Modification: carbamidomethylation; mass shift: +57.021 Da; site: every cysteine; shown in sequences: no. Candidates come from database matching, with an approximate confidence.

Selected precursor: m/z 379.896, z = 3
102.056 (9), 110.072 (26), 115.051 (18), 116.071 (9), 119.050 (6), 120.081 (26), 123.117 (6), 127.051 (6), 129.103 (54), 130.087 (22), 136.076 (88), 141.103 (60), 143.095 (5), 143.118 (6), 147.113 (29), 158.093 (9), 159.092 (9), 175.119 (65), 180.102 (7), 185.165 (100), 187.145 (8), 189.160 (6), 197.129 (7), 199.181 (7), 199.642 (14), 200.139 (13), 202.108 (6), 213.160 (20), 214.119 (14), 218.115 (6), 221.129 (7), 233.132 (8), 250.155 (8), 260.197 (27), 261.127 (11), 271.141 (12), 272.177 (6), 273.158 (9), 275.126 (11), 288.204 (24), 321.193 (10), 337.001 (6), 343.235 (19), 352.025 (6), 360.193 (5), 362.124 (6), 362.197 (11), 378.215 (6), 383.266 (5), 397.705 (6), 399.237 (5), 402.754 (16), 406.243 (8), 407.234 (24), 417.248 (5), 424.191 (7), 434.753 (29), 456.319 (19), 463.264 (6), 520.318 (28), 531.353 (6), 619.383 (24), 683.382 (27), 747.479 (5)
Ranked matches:
#1 LVK(gg)YLM(ox)LK, probability 75%
#2 LVK(gg)YLM(ox)IK, probability 25%
Neutral mass: 1136.666 Da
Fragment assignments under the best match:
m/z 147.113: y1
m/z 260.197: y2
m/z 407.234: y3
m/z 520.318: y4
m/z 683.382: y5
m/z 463.264: y6²⁺
m/z 213.160: b2
m/z 129.103: y1-H2O
m/z 130.087: y1-NH3
m/z 343.235: y3-CH4SO
m/z 456.319: y4-CH4SO
m/z 619.383: y5-CH4SO
m/z 185.165: a2
m/z 424.191: internal YLM(ox)
m/z 136.076: imm Y

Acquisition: This sample is of Homo sapiens origin. Sample conditions: strain: U2OS; material: cells; treatment: MG132 (proteasome inhibitor); dose: 10 µM; time: 4 h; medium: DMEM with 10% fetal bovine serum; extract: diGly (K-ε-GG) antibody enrichment; fraction: pool P2. Proteins were subjected to digestion with trypsin. MS2 spectra: HCD, acquired on Q Exactive.